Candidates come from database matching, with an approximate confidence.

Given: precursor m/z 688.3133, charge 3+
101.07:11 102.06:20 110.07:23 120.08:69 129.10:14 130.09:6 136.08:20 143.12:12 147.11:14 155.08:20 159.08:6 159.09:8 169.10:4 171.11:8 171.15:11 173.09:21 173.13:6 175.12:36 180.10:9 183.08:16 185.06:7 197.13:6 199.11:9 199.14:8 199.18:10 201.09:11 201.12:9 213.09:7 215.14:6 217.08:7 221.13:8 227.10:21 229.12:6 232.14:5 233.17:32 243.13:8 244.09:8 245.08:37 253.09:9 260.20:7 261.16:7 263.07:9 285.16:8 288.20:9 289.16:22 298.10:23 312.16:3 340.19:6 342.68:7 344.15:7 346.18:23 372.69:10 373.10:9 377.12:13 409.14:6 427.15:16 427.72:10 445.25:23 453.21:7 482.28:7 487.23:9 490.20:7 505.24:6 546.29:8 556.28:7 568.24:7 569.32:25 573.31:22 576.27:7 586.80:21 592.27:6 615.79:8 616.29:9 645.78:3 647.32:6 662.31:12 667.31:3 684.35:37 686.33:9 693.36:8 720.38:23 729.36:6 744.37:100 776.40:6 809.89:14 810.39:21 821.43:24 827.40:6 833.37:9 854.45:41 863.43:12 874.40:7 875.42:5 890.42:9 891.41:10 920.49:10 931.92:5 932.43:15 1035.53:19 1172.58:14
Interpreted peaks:
175.12	y1 +R
289.16	y2 +N
346.18	y3 +G
445.25	y4 +V
573.31	y5 +Q
720.38	y6 +F
821.43	y7 +T
920.49	y8 +V
1035.53	y9 +D
1172.58	y10 +H
586.80	y10++
744.37	y13++ +DSI
809.89	y14++ +M
874.40	y15++ +E
931.92	y16++ +D
201.09	b2 +EA
556.28	y5-NH3
183.08	b2-H2O
298.10	b3-H2O
427.15	b4-H2O
102.06	a1
173.09	a2
173.13	internal SI-CO
201.12	internal SI
217.08	internal DE-CO
245.08	internal DE
253.09	internal HD
453.21	internal DSIH
101.07	imm(Q)
110.07	imm(H)
120.08	imm(F)
810.39	y14++ isotope
Putative peptide: EADEMDSIHDVTFQVGNR (0.99)
Modifications: none; Molecular formula: C85H131N25O33S; Explained intensity: 50%; Taxon: Homo sapiens; Measured neutral mass: 2061.918 Da

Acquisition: Species: Homo sapiens. Sample details: method: Q Exactive, LC-MS/MS. Enzymatic digestion was performed using trypsin. Peptides were fragmented with HCD.